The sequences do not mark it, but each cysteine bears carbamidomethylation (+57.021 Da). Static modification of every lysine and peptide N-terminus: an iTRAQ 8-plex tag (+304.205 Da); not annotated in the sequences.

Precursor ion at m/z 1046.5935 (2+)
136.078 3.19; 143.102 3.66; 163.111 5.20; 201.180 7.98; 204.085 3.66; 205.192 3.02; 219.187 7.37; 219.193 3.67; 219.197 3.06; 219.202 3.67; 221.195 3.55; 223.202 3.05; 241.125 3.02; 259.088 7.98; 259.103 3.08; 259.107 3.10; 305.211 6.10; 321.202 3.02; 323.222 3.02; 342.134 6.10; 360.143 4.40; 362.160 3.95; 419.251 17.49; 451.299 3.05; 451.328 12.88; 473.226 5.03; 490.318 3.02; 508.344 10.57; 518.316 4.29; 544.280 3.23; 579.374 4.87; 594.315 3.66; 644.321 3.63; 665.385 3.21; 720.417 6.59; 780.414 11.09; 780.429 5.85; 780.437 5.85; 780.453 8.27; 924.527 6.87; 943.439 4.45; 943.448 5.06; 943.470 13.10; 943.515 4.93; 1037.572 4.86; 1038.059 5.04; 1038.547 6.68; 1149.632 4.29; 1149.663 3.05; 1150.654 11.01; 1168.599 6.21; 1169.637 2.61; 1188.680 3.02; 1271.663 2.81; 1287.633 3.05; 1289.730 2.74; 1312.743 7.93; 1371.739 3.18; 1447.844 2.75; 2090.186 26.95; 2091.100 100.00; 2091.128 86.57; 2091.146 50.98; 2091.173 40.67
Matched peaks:
b1 419.251
b5 943.470
b4 780.414
y8 1312.743
y5 924.527
b7 1168.599
tag ion 305.211
precursor-NH3²⁺ 1038.059
y2 579.374
precursor-H2O²⁺ 1037.572
b2 518.316
b3 665.385
immonium Y 136.078
y7 1149.663
a2 490.318
Proposed peptide: NVFDYPQPTFQK (0.90)
Precursor error: +22.6 ppm | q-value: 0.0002

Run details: The sample under study is from Arachis hypogaea. Recorded for this sample: run type: fraction series; material: shell; extract: high-pH reversed-phase peptide fraction; itraq channels: mixed treatment conditions. The digestion used trypsin. What were the spectra measured on? TripleTOF 5600.